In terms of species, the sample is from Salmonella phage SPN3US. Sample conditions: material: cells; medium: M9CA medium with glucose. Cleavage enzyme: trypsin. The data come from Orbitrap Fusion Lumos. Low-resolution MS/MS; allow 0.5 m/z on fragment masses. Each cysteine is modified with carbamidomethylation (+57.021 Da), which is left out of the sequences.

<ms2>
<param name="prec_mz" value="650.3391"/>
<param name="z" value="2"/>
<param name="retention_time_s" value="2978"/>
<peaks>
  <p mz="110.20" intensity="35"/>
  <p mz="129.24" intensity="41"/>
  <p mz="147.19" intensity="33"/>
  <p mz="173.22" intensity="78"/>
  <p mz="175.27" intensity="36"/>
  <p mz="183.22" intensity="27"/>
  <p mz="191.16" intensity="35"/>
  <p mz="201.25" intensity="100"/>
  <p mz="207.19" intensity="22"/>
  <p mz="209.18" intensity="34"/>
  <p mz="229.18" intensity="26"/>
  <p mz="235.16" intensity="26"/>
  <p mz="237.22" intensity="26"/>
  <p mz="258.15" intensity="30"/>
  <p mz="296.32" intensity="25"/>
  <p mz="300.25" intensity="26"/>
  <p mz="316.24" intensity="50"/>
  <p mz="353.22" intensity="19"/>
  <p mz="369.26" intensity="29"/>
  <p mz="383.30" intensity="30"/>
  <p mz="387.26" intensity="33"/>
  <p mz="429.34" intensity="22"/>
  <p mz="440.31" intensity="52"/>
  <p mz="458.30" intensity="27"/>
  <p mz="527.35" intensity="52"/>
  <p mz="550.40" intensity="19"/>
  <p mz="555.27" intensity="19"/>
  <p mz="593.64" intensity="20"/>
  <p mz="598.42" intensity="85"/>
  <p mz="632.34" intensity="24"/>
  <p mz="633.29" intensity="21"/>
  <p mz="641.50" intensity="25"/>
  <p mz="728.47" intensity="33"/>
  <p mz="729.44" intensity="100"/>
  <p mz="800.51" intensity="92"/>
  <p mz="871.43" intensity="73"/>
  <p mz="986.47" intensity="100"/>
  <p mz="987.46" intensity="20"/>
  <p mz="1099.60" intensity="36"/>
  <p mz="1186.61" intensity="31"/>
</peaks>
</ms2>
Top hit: ISLDAAMASGHVK
Estimated confidence: confident, 99%
Runners-up: nothing close
Molecular formula: C55H94N16O18S
Error: -1.2 ppm
Matched intensity: 68%
Backbone bonds with an ion: 11 of 12
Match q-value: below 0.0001
Measured neutral mass: 1298.664 Da
Residues whose order the peaks leave open: H11-V12
Marked peaks: y1 = 147.19, y3 = 383.30, y4 = 440.31, y5 = 527.35, y6 = 598.42, y7 = 729.44, y8 = 800.51, y9 = 871.43, y10 = 986.47, y11 = 1099.60, y11++ = 550.40, y12 = 1186.61, b2 = 201.25, b4 = 429.34, y1-H2O = 129.24, y2-NH3 = 229.18, b2-H2O = 183.22, b3-H2O = 296.32, a2 = 173.22, prec-H2O++ = 641.50, H immonium = 110.20, y10 13C = 987.46